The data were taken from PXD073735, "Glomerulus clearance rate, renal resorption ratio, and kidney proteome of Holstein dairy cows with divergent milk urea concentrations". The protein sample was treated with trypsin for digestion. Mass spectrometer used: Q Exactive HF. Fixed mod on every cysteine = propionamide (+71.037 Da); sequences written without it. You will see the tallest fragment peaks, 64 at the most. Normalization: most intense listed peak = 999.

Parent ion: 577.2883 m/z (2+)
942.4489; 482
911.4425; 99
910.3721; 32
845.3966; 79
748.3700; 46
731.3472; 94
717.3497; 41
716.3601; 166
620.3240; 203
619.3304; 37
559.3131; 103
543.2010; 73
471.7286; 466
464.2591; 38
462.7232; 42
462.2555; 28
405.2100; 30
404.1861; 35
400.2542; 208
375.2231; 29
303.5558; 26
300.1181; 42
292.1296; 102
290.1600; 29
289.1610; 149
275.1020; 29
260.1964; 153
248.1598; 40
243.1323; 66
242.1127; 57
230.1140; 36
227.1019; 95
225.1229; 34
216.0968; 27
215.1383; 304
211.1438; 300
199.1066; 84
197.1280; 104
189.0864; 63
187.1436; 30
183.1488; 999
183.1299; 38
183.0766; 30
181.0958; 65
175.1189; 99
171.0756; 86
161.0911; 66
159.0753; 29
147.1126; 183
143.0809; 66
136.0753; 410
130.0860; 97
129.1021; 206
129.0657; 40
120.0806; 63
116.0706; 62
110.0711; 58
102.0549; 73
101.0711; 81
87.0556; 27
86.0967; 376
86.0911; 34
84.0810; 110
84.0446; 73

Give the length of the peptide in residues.
10 residues long.

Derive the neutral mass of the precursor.
1152.562 Da, the result of (m/z minus 1.00728) times 2.

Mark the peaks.
- 84.0446: imm(E-H2O)
- 84.0810: imm(K-NH3)
- 86.0967: imm(L/I)
- 101.0711: imm(Q)
- 102.0549: a1
- 129.1021: y1-H2O
- 130.0860: y1-NH3
- 136.0753: imm(Y)
- 147.1126: y1
- 215.1383: a2
- 225.1229: b2-H2O
- 243.1323: b2
- 260.1964: y2
- 375.2231: y3
- 405.2100: int. IYQ
- 462.2555: y4
- 620.3240: y6
- 911.4425: y8

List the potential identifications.
EIYQGTSDLK (confidence 99%)